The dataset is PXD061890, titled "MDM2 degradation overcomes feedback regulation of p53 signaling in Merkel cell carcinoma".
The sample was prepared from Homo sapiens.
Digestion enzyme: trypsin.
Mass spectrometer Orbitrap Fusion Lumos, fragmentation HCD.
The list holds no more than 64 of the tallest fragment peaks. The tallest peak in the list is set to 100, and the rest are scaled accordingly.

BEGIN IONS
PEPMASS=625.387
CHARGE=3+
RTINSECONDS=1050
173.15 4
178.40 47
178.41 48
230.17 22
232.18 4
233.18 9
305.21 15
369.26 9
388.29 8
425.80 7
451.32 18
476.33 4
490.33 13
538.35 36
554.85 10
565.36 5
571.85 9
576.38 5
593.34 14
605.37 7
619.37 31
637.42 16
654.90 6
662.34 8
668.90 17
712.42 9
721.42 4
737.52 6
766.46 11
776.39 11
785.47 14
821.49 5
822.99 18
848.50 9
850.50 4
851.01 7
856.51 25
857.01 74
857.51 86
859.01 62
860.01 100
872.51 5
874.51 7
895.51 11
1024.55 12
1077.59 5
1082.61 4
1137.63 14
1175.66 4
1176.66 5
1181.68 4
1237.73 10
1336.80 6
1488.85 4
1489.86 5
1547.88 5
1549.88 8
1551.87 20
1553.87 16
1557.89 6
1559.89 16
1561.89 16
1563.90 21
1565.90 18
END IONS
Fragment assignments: 305.21 [tag ion], 369.26 [b1++], 425.80 [b2++], 451.32 [y1], 490.33 [b3++], 538.35 [y2], 554.85 [b4++], 619.37 [b5++], 637.42 [y3], 668.90 [b6++], 712.42 [b7++], 737.52 [b1], 766.46 [y4], 895.51 [y5], 1024.55 [y6], 1137.63 [y7], 1237.73 [b5], 1336.80 [b6]
Ranked matches: {"(+304.21)-K(+304.21)LEEEVSK(+304.21)": "very high, 99%"}
Modifications: a TMTpro tag on the N-terminus, a TMTpro tag on K1 and a TMTpro tag on K8; Molecular formula: C65[13C]21H147N13[15N]6O25; Calculated monoisotopic mass: 1873.1342 Da; Share of listed intensity explained: 24%; Cleavages seen: 7 of 7; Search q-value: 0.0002; Observed mass: 1873.139 Da; Residues the ladder does not order: none